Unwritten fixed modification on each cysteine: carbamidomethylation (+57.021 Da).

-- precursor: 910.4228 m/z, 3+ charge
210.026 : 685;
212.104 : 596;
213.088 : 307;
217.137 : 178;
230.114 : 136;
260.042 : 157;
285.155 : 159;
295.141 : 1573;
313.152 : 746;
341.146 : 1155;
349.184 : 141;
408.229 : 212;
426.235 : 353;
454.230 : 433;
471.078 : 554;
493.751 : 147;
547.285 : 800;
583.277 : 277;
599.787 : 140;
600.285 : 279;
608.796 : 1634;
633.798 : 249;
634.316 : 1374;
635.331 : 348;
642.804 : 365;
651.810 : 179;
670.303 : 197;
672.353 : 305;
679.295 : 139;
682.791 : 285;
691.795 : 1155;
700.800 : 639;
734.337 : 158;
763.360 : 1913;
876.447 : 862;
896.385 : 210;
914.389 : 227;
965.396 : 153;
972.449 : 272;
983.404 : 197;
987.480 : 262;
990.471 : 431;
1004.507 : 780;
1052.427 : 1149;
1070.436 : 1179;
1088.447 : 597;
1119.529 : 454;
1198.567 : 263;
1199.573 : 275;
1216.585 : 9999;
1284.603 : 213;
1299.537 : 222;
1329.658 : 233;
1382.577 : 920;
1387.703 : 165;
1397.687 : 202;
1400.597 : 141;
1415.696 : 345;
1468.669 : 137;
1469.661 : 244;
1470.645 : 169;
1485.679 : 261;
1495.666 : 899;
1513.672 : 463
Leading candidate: LMTRTS(+79.97)GSSSPNTIPDQIESPTSSR (prob. 0.35); else LMTRT(+79.97)SGSSSPNTIPDQIESPTSSR (prob. 0.30); else LMT(+79.97)RTSGSSSPNTIPDQIESPTSSR (prob. 0.25); else LMTRTSGS(+79.97)SSPNTIPDQIESPTSSR (prob. 0.05)
Too few site-determining ions to place the modification firmly.
From protein: BTB/POZ and MATH domain-containing protein 6 (BPM6, A1L4W5)
Precursor neutral mass: 2728.247 Da
Peak labels, assuming the first: 349.184: y3, 547.285: y5, 634.316: y6, 763.360: y7, 876.447: y8, 1004.507: y9, 1119.529: y10, 1216.585: y11, 608.796: y11 2+, 1329.658: y12, 914.389: b8, 1088.447: b10, 1299.537: b12, 1400.597: b13, 700.800: b13 2+, 1513.672: b14, 987.480: y9-NH3, 493.751: y9-H2O 2+, 1198.567: y11-H2O, 1199.573: y11-NH3, 599.787: y11-H2O 2+, 600.285: y11-NH3 2+, 672.353: b6-H3PO4, 983.404: b9-H2O, 990.471: b10-H3PO4, 1070.436: b10-H2O, 1382.577: b13-H2O, 651.810: b13-H3PO4 2+, 691.795: b13-H2O 2+, 1415.696: b14-H3PO4, 1495.666: b14-H2O, 217.137: a2, 1485.679: a14, 212.104: internal PN, 213.088: internal PD, 295.141: internal PNT-H2O, 313.152: internal PNT, 341.146: internal PDQ, 426.235: internal PNTI, 454.230: internal IPDQ, 583.277: internal PDQIE, 670.303: internal PDQIES

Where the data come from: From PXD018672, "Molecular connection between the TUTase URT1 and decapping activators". Sample organism: Arabidopsis thaliana. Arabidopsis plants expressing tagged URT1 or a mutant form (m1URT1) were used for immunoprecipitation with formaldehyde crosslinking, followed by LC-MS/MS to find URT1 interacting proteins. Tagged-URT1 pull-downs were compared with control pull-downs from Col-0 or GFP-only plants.